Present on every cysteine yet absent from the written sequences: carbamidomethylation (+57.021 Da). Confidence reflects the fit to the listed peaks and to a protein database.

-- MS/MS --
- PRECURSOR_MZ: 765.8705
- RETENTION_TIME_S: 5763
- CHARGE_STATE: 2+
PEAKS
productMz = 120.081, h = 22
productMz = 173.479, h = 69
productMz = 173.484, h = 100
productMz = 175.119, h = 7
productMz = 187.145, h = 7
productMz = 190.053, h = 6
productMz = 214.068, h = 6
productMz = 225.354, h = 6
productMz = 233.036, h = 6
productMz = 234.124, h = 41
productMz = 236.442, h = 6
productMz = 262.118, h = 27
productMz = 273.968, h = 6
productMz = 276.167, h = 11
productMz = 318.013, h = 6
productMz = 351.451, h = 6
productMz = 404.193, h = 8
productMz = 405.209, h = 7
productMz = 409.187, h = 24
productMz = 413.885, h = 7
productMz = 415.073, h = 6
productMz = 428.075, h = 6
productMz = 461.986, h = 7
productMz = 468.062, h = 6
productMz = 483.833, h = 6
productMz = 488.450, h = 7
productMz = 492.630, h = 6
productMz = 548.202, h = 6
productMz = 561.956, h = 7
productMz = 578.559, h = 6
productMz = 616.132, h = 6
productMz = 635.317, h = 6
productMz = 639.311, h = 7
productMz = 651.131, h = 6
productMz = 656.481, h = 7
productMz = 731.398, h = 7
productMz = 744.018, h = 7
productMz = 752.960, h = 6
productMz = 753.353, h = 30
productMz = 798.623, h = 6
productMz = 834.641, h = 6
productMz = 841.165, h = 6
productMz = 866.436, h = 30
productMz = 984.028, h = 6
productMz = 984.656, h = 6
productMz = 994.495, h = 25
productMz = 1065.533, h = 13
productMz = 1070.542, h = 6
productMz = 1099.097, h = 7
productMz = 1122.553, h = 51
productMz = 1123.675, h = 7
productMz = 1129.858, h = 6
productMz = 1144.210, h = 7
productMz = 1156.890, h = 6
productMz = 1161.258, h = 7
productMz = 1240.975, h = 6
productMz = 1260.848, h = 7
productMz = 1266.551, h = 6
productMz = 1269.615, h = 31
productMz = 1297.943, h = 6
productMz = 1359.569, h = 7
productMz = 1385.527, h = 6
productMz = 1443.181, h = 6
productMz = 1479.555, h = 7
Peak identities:
y1 +R 175.119
y2 +T 276.167
y3 +E 405.209
y5 +SF 639.311
y6 +N 753.353
y7 +I 866.436
y8 +Q 994.495
y9 +A 1065.533
y10 +G 1122.553
y11 +F 1269.615
y11^2+ 635.317
b2 +NF 262.118
b3 +F 409.187
a2 234.124
internal FGAQ 404.193
immonium F 120.081
Peptide: NFFGAQINSFETR
Assignment confidence: very high, 99%
Not ruled out: none
Molecular formula: C69H99N19O21
Share of listed intensity explained: 43%
Cleavages seen: 10 of 12
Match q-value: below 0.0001
Protein match: glutaminase (CHLRE_03g167051v5, A0A2K3DWS8)
Position in protein: 121-133
Species: Chlamydomonas reinhardtii
Neutral mass: 1529.726 Da
Residues whose order the peaks leave open: N1-F2, S9-F10

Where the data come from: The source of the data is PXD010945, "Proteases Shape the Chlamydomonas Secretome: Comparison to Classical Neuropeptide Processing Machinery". The specimen is from Chlamydomonas reinhardtii. Digest: trypsin. The mass spectrometer used was Orbitrap Fusion, with HCD as the fragmentation method.